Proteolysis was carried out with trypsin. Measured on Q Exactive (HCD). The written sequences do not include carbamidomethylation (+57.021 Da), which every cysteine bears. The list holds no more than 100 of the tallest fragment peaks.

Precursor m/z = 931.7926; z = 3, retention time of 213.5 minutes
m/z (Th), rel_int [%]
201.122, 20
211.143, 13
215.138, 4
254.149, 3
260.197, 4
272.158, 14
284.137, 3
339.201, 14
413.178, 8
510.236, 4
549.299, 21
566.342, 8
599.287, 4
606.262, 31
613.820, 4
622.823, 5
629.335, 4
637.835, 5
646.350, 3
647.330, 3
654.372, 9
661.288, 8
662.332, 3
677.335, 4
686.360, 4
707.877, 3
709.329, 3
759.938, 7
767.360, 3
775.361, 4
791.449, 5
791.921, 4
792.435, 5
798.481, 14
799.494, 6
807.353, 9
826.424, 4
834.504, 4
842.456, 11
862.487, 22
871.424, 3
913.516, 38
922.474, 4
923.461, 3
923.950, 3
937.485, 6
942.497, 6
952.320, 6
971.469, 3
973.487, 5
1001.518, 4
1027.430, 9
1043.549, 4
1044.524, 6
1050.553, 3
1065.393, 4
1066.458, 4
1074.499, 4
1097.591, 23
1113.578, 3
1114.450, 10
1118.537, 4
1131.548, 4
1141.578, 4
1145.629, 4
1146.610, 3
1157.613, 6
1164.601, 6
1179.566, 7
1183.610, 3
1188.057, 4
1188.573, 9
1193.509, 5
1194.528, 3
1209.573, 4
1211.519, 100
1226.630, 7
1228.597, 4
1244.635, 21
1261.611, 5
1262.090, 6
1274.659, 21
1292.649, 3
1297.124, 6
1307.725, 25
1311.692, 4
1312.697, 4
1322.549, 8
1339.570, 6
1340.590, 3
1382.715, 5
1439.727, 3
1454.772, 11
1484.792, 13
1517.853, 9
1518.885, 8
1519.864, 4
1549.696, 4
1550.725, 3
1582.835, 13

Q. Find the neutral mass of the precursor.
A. 2792.356 Da, the result of (m/z minus 1.00728) times 3.

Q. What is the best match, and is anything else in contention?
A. SLAFNLFLHNSPLQPSGYCEEELK
Certainty: confident

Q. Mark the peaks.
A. b2 at 201.122; internal PL at 211.143; b3-18 at 254.149; y2 at 260.197; b3 at 272.158; internal PLQ at 339.201; y10^2 at 606.262; b11-18^2 at 613.820; b11^2 at 622.823; b6-17 at 629.335; b6 at 646.350; y5 at 647.330; y11-18^2 at 661.288; y13^2 at 775.361; b14^2 at 791.921; y6 at 807.353; y8 at 1027.430; b9 at 1043.549; y18^2 at 1074.499; b10 at 1157.613; y20-17^2 at 1179.566; y20^2 at 1188.057; y10-18 at 1193.509; y10 at 1211.519; b11-18 at 1226.630; b11 at 1244.635; y21^2 at 1261.611; y22^2 at 1297.124; y11-17 at 1322.549; y11 at 1339.570; b13 at 1454.772; y13 at 1549.696; b14 at 1582.835

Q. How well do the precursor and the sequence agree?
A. Calc. m/z 931.7899, error +2.9 ppm.